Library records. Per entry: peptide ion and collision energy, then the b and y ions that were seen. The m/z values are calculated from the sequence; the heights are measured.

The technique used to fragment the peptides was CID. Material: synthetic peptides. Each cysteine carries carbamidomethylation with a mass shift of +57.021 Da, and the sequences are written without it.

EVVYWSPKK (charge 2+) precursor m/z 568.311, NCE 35
mass: 229.12 | relInt: 223 | label: b2; mass: 230.15 | relInt: 12 | label: y4^2; mass: 275.21 | relInt: 37 | label: y2; mass: 323.19 | relInt: 6 | label: y5^2
mass: 328.19 | relInt: 138 | label: b3; mass: 372.26 | relInt: 155 | label: y3; mass: 404.72 | relInt: 144 | label: y6^2; mass: 454.26 | relInt: 378 | label: y7^2
mass: 459.29 | relInt: 582 | label: y4; mass: 491.25 | relInt: 72 | label: b4; mass: 495.26 | relInt: 10 | label: b8^2; mass: 503.79 | relInt: 121 | label: y8^2
mass: 645.37 | relInt: 700 | label: y5; mass: 677.33 | relInt: 77 | label: b5; mass: 764.36 | relInt: 53 | label: b6; mass: 808.44 | relInt: 1000 | label: y6
mass: 861.41 | relInt: 8 | label: b7; mass: 907.50 | relInt: 792 | label: y7; mass: 989.51 | relInt: 63 | label: b8; mass: 1006.57 | relInt: 11 | label: y8

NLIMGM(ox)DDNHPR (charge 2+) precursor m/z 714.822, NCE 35
mass: 228.13 | relInt: 70 | label: b2; mass: 272.17 | relInt: 297 | label: y2; mass: 341.22 | relInt: 418 | label: b3; mass: 377.17 | relInt: 17 | label: y6^2
mass: 409.23 | relInt: 84 | label: y3; mass: 472.26 | relInt: 81 | label: b4; mass: 479.20 | relInt: 50 | label: y8^2; mass: 523.27 | relInt: 171 | label: y4
mass: 529.28 | relInt: 39 | label: b5; mass: 544.72 | relInt: 270 | label: y9^2; mass: 579.24 | relInt: 700 | label: b10^2; mass: 601.26 | relInt: 1000 | label: y10^2
mass: 638.30 | relInt: 261 | label: y5; mass: 657.80 | relInt: 253 | label: y11^2; mass: 676.32 | relInt: 138 | label: b6; mass: 753.33 | relInt: 150 | label: y6
mass: 791.34 | relInt: 37 | label: b7; mass: 900.36 | relInt: 65 | label: y7; mass: 906.37 | relInt: 59 | label: b8; mass: 957.38 | relInt: 468 | label: y8
mass: 1020.41 | relInt: 24 | label: b9; mass: 1088.42 | relInt: 587 | label: y9; mass: 1157.47 | relInt: 331 | label: b10; mass: 1201.51 | relInt: 131 | label: y10
mass: 1254.52 | relInt: 45 | label: b11

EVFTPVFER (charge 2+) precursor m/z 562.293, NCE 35
mass: 175.12 | relInt: 7 | label: y1; mass: 229.12 | relInt: 51 | label: b2; mass: 275.65 | relInt: 1 | label: y4^2; mass: 304.16 | relInt: 34 | label: y2
mass: 324.18 | relInt: 50 | label: y5^2; mass: 374.70 | relInt: 56 | label: y6^2; mass: 376.19 | relInt: 22 | label: b3; mass: 448.24 | relInt: 40 | label: y7^2
mass: 451.23 | relInt: 95 | label: y3; mass: 477.23 | relInt: 68 | label: b4; mass: 497.77 | relInt: 3 | label: y8^2; mass: 550.30 | relInt: 19 | label: y4
mass: 574.29 | relInt: 1 | label: b5; mass: 647.35 | relInt: 1000 | label: y5; mass: 673.36 | relInt: 4 | label: b6; mass: 748.40 | relInt: 95 | label: y6
mass: 820.42 | relInt: 2 | label: b7; mass: 895.47 | relInt: 176 | label: y7; mass: 949.47 | relInt: 7 | label: b8; mass: 994.54 | relInt: 1 | label: y8

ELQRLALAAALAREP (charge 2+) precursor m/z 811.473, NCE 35
mass: 243.13 | relInt: 5 | label: b2; mass: 245.11 | relInt: 4 | label: y2; mass: 364.21 | relInt: 18 | label: y7^2; mass: 371.19 | relInt: 8 | label: b3
mass: 399.73 | relInt: 2 | label: y8^2; mass: 401.21 | relInt: 30 | label: y3; mass: 448.27 | relInt: 40 | label: b8^2; mass: 456.27 | relInt: 4 | label: y9^2
mass: 472.25 | relInt: 46 | label: y4; mass: 483.79 | relInt: 63 | label: b9^2; mass: 519.31 | relInt: 41 | label: b10^2; mass: 527.29 | relInt: 86 | label: b4
mass: 548.33 | relInt: 8 | label: y11^2; mass: 575.85 | relInt: 11 | label: b11^2; mass: 585.34 | relInt: 68 | label: y5; mass: 611.37 | relInt: 17 | label: b12^2
mass: 626.38 | relInt: 60 | label: y12^2; mass: 640.38 | relInt: 43 | label: b5; mass: 656.37 | relInt: 106 | label: y6; mass: 689.42 | relInt: 501 | label: b13^2
mass: 690.41 | relInt: 270 | label: y13^2; mass: 711.41 | relInt: 76 | label: b6; mass: 727.41 | relInt: 171 | label: y7; mass: 746.95 | relInt: 832 | label: y14^2
mass: 753.94 | relInt: 1000 | label: b14^2; mass: 798.45 | relInt: 152 | label: y8; mass: 824.50 | relInt: 64 | label: b7; mass: 895.54 | relInt: 100 | label: b8
mass: 911.53 | relInt: 195 | label: y9; mass: 966.57 | relInt: 129 | label: b9; mass: 982.57 | relInt: 266 | label: y10; mass: 1037.61 | relInt: 202 | label: b10
mass: 1095.65 | relInt: 292 | label: y11; mass: 1150.69 | relInt: 137 | label: b11; mass: 1221.73 | relInt: 105 | label: b12; mass: 1251.75 | relInt: 3 | label: y12
mass: 1377.83 | relInt: 1 | label: b13; mass: 1379.81 | relInt: 2 | label: y13; mass: 1506.88 | relInt: 2 | label: b14